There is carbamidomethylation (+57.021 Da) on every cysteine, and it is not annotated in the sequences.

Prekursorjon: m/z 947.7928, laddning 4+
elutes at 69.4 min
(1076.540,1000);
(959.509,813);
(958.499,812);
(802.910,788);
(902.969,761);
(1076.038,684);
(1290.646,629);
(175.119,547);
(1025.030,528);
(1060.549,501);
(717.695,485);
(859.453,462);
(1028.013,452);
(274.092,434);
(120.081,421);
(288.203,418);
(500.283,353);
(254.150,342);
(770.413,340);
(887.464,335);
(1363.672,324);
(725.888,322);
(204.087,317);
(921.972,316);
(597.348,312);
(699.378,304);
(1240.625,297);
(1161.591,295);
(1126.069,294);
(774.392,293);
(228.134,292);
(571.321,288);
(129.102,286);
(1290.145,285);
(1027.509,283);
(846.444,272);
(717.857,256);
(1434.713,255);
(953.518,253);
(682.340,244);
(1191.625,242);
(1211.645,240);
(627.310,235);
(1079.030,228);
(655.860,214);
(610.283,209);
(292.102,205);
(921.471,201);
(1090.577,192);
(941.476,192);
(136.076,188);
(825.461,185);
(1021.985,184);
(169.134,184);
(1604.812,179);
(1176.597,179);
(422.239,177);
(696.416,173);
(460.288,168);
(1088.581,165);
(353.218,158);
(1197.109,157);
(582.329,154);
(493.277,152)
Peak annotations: y1 175.119, y2 288.203, y4 500.283, y5 571.321, y6 699.378, y7 846.444, y9 1088.581, b2 228.134, imm. F 120.081, imm. Y 136.076
Candidate: VQLPKLHLKYQLDLVATLSQLGLQELFQAPDLR (prob. 0.90)
Modified residues: none
Formula: C175H287N45O48
Monoisotopic mass: 3787.1400 Da
Share of listed intensity explained: 15%
Backbone bonds with an ion: 8 of 32
Order taken from the database: V1-Q2, L3-Q24, E25-L26, P30-D31
Probably mixed in: VGAADNVFLAPVGVSAAMAMLSLGLAGDTHQEVHTALR, charge 4, m/z 948.24; its peaks: y4 460.288, y5 597.348, b7 627.310, y6 696.416, y7 825.461, b9 887.464, y8 953.518, b10 958.499, y9 1090.577, y10 1191.625, b13 1211.645, y12 1363.672, y13 1434.713, y15 1604.812

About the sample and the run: Digested with trypsin. Spectra from Q Exactive HF-X.